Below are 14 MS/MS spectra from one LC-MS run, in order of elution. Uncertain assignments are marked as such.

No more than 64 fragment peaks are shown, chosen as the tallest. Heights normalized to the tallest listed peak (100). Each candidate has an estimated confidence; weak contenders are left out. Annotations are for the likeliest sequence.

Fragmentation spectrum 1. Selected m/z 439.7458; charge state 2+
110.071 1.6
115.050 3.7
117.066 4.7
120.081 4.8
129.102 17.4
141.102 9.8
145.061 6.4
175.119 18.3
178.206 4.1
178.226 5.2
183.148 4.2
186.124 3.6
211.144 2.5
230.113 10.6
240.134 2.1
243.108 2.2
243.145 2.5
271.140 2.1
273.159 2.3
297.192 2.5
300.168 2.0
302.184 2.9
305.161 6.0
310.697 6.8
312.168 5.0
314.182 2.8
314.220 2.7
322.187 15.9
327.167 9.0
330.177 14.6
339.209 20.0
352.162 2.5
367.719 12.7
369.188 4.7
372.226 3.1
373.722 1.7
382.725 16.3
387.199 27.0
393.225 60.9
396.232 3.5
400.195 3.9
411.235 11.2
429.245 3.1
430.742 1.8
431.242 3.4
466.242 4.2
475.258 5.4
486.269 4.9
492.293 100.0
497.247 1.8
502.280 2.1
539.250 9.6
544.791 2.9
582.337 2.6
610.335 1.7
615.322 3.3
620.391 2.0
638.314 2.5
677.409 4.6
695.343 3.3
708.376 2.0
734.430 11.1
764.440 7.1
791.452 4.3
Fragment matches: {"y1": 175.119, "y2": 322.187, "y3": 393.225, "y4": 492.293, "y5": 734.430, "y5^2+": 367.719, "y6": 791.452, "y6^2+": 396.232, "b2": 145.061, "b3": 387.199, "b4": 486.269, "y2-NH3": 305.161, "b3-H2O": 369.188, "a2": 117.066, "prec-H2O^2+": 430.742, "int. GK[+114.0429]": 300.168, "F immonium": 120.081}
Ranked matches:
* SGK[+114.0429]VAFR (prob. 0.99)
Elemental formula: C38H63N13O11
Backbone bonds with an ion: 6 of 6
Likely co-fragmented peptide: GGAGVGSM[+15.9949]TK/2 at m/z 440.71, with b2 115.050, b4 243.108, y5 539.250, y6 638.314, y7 695.343

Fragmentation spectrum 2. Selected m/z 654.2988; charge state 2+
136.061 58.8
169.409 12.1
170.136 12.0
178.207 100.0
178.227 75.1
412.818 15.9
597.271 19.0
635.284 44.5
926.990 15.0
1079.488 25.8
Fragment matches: {"y5": 635.284, "y8": 1079.488}
Ranked matches:
* IDDSK[+114.0429]EAMER (prob. 0.60)

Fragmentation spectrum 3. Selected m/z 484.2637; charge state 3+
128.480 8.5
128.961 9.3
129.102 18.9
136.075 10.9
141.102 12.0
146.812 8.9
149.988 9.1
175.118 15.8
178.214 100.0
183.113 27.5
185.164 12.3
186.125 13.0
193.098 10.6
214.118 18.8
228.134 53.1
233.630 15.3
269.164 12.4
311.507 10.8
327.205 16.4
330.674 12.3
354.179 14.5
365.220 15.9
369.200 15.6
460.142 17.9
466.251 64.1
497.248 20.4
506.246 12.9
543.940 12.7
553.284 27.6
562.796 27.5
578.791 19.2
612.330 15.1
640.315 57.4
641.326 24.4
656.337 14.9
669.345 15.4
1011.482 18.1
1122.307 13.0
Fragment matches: {"y1": 175.118, "y3": 369.200, "y4": 466.251, "y4^2+": 233.630, "y5": 553.284, "y6": 640.315, "y8": 1011.482, "y8^2+": 506.246, "y9^2+": 562.796, "y10^2+": 612.330, "y11^2+": 669.345, "b2": 228.134, "b3": 327.205, "y8-H2O^2+": 497.248, "int. NV-CO": 186.125, "int. NV": 214.118}
Ranked matches:
* LNVLEK[+114.0429]SSPGHR (prob. 0.99)
Elemental formula: C61H103N21O20
Backbone bonds with an ion: 9 of 11

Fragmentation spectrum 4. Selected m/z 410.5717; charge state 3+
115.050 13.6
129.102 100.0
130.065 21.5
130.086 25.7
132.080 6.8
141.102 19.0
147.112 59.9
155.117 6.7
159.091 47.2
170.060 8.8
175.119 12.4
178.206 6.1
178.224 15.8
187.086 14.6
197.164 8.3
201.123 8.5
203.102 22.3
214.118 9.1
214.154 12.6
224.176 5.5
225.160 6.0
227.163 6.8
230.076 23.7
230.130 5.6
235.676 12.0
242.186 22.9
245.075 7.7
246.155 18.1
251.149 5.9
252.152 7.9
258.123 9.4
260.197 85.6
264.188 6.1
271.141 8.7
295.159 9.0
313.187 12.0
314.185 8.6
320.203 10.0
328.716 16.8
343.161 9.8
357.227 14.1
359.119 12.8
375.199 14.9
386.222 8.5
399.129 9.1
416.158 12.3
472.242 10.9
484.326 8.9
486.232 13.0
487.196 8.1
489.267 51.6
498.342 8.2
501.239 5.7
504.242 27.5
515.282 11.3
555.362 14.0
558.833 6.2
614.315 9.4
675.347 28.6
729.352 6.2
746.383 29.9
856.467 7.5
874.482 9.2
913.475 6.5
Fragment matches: {"y1": 147.112, "y2": 260.197, "y4": 489.267, "y5": 675.347, "y6": 746.383, "b2": 242.186, "b3": 484.326, "b4": 555.362, "y1-H2O": 129.102, "y1-NH3": 130.086, "y4-NH3": 472.242, "y6-NH3": 729.352, "b2-H2O": 224.176, "b2-NH3": 225.160, "int. NDI": 343.161, "int. WND": 416.158, "int. AWND": 487.196, "W immonium": 159.091}
Ranked matches:
* KLK[+114.0429]AWNDIK (prob. 0.70)
* K[+114.0429]LKAWNDIK (prob. 0.30)

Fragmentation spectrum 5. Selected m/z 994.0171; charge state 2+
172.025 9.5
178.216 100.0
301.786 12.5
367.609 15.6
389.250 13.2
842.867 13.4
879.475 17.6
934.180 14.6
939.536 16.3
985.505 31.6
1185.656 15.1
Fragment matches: {"y2": 389.250, "y7": 939.536, "y9": 1185.656, "y14^2+": 879.475, "prec-NH3^2+": 985.505}
Ranked matches:
* NDTKEDVFVHQTAIK[+114.0429]K (prob. 0.80)
* NDTKEDVFVHQTAIKK[+114.0429] (prob. 0.10)

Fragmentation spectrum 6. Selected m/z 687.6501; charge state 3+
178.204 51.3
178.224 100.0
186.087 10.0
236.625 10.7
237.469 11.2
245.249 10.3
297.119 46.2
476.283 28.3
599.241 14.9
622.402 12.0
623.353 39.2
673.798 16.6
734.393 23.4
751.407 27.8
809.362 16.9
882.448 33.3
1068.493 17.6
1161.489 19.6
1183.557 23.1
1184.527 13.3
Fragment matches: {"y3": 476.283, "y4": 623.353, "y5": 751.407, "y6": 882.448, "y9": 1183.557, "y10^2+": 673.798, "b2": 186.087, "y5-NH3": 734.393, "b3-NH3": 297.119, "b11-H2O": 1161.489}
Ranked matches:
* QGQISSNYDDAMQFSK[+114.0429]K (prob. 0.90)
Elemental formula: C86H133N25O32S
Backbone bonds with an ion: 7 of 16

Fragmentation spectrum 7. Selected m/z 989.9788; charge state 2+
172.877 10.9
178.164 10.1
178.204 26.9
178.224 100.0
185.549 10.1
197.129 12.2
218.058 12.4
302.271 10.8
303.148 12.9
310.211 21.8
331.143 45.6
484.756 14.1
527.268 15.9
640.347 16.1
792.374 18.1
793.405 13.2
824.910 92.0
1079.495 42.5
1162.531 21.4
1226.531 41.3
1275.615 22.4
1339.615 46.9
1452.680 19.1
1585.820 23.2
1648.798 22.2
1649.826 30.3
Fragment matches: {"y6": 792.374, "y9": 1079.495, "y10": 1226.531, "y11": 1339.615, "y12": 1452.680, "y14": 1648.798, "y14^2+": 824.910, "b2": 218.058, "b3": 331.143, "b5": 527.268, "b6": 640.347, "y10-CH4SO": 1162.531, "y11-CH4SO": 1275.615, "a3": 303.148, "int. PV": 197.129, "int. IPV": 310.211}
Ranked matches:
* C[+57.0215]GIPVIIM[+15.9949]GETGC[+57.0215]GK[+114.0429]TR (prob. 0.90)
Elemental formula: C80H139N25O27S3
Backbone bonds with an ion: 7 of 16

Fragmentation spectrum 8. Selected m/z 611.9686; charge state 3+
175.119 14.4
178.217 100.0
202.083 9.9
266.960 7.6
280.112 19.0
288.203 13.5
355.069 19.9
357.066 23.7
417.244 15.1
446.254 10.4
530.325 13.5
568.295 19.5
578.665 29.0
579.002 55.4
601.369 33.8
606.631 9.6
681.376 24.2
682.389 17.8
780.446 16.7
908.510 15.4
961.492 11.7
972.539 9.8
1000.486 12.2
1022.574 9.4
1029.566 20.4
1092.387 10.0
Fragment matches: {"y1": 175.119, "y2": 288.203, "y3": 417.244, "y4": 530.325, "y5": 601.369, "y7": 972.539, "y8": 1029.566, "b2": 202.083}
Ranked matches:
* SNQTMGWGEK[+114.0429]AIEIR (prob. 0.99)
Elemental formula: C77H124N24O26S
Backbone bonds with an ion: 8 of 14

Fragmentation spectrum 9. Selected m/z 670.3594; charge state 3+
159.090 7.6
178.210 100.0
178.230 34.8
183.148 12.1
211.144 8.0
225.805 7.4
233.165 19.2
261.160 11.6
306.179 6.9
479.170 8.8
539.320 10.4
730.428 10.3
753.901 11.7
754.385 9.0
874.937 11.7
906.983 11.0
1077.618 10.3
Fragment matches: {"y5": 730.428, "y8": 1077.618, "y8^2+": 539.320, "y12^2+": 753.901, "b2": 261.160, "a2": 233.165, "W immonium": 159.090}
Ranked matches:
* FLLEWGADPHILAK[+114.0429]ER (prob. 0.90)
Elemental formula: C93H141N25O25
Backbone bonds with an ion: 4 of 15

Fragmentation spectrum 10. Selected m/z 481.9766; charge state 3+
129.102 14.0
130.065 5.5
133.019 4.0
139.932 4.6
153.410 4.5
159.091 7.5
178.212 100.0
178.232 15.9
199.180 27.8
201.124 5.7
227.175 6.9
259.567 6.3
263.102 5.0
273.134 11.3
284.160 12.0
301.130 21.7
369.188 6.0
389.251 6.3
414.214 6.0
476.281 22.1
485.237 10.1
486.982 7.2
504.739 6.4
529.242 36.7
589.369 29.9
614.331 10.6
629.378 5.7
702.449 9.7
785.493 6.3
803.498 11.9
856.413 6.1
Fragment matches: {"y2": 389.251, "y3": 476.281, "y4": 589.369, "y5": 702.449, "y6": 803.498, "b2": 227.175, "y1-H2O": 129.102, "y6-H2O": 785.493, "a2": 199.180}
Ranked matches:
* LLLSTLTLLSK[+114.0429]K (prob. 0.99)
Elemental formula: C66H122N16O19
Backbone bonds with an ion: 6 of 11

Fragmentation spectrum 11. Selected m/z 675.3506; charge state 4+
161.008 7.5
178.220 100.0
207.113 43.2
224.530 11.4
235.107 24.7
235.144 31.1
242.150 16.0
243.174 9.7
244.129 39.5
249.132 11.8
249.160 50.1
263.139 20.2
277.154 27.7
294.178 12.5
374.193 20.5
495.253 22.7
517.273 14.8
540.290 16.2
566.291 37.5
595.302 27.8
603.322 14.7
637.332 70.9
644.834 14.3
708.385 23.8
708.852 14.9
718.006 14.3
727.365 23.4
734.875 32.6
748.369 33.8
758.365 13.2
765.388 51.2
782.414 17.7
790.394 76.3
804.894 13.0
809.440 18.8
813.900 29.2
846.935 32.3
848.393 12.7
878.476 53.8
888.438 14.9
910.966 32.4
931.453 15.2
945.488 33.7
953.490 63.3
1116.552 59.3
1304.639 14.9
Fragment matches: {"y2": 294.178, "y4": 495.253, "y5": 566.291, "y6": 637.332, "y7": 765.388, "y8": 878.476, "b2": 277.154, "b10^2+": 644.834, "b12^2+": 790.394, "b13^2+": 846.935, "b14^2+": 910.966, "y7-NH3": 748.369, "y7-H2O^2+": 374.193, "a2": 249.160, "int. AY-CO": 207.113, "int. AY": 235.107, "int. QL": 242.150}
Ranked matches:
* LYGFK[+114.0429]IHPM[+15.9949]AYQLQLQAASNFK (prob. 0.90)
Elemental formula: C125H188N32O33S
Backbone bonds with an ion: 10 of 21

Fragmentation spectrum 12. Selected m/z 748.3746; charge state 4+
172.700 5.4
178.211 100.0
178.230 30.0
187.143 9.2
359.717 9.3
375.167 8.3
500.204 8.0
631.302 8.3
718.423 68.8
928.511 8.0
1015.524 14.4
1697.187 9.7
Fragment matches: {"y6": 718.423, "y6^2+": 359.717, "b6": 631.302, "b5-H2O": 500.204, "int. YPN": 375.167}
Ranked matches:
* LDSSDIYNELK[+114.0429]ETYPNYLPLYVAR (prob. 0.60)

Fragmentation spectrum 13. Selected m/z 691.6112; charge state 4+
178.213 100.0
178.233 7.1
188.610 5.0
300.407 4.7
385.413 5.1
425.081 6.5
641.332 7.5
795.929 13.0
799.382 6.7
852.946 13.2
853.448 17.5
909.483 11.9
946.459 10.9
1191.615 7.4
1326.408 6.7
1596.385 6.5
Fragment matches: {"y10": 1191.615, "y15^2+": 852.946, "y16^2+": 909.483, "b5": 641.332, "b7": 799.382, "b8": 946.459, "y15^2+ isotope": 853.448}
Ranked matches:
* K[+114.0429]TEPATGFIDGDLIESFLDISRPK (prob. 0.60)

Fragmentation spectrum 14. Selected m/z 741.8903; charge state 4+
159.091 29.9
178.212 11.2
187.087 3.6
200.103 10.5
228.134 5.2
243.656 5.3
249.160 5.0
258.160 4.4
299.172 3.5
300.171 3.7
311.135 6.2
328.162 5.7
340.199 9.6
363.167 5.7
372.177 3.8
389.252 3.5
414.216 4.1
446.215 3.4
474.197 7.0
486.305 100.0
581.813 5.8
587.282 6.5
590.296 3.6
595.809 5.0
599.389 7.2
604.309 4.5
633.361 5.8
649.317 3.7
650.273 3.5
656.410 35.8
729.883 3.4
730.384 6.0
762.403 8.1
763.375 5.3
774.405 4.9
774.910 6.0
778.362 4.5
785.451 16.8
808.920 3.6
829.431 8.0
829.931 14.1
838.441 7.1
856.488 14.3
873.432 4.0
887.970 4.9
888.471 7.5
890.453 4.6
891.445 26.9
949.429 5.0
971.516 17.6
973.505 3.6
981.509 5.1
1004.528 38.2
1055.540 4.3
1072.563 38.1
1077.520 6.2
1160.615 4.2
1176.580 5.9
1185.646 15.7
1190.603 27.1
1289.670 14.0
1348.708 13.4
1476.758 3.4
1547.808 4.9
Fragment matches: {"y2": 389.252, "y3": 486.305, "y3^2+": 243.656, "y4": 599.389, "y5": 656.410, "y6": 785.451, "y7": 856.488, "y8": 971.516, "y9": 1072.563, "y10": 1185.646, "y11": 1348.708, "y12": 1476.758, "y13": 1547.808, "y13^2+": 774.405, "y14^2+": 838.441, "y15^2+": 887.970, "b5": 633.361, "b6": 762.403, "b7": 891.445, "b8": 1004.528, "b9": 1190.603, "b9^2+": 595.809, "b10": 1289.670, "b13^2+": 808.920, "b14^2+": 890.453, "y9-NH3": 1055.540, "y12-H2O^2+": 729.883, "y14-H2O^2+": 829.431, "y14-NH3^2+": 829.931, "b7-H2O": 873.432, "int. QA": 200.103, "int. VQ": 228.134, "int. VQA": 299.172, "int. LW": 300.171, "int. QAQ": 328.162, "int. PK[+114.0429]": 340.199, "int. AQY": 363.167, "int. LEE": 372.177, "int. WVQ": 414.216, "W immonium": 159.091, "y12-H2O^2+ isotope": 730.384, "y13^2+ isotope": 774.910, "y15^2+ isotope": 888.471}
Ranked matches:
* IKDYLEELWVQAQYITDAEGLPK[+114.0429]K (prob. 0.99)
Elemental formula: C136H210N32O42
Backbone bonds with an ion: 18 of 23

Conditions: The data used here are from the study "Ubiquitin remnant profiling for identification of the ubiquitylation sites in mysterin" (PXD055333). The sample material stems from Homo sapiens. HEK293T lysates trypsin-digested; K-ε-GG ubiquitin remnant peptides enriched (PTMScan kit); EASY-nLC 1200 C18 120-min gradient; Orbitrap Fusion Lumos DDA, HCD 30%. Recorded for this sample: strain: HEK293T; material: cells; genotype: mysterin wild type overexpression; extract: K-ε-GG ubiquitin remnant peptide enrichment. Protease used: trypsin. Fragmentation by HCD; spectra measured on Orbitrap Fusion Lumos.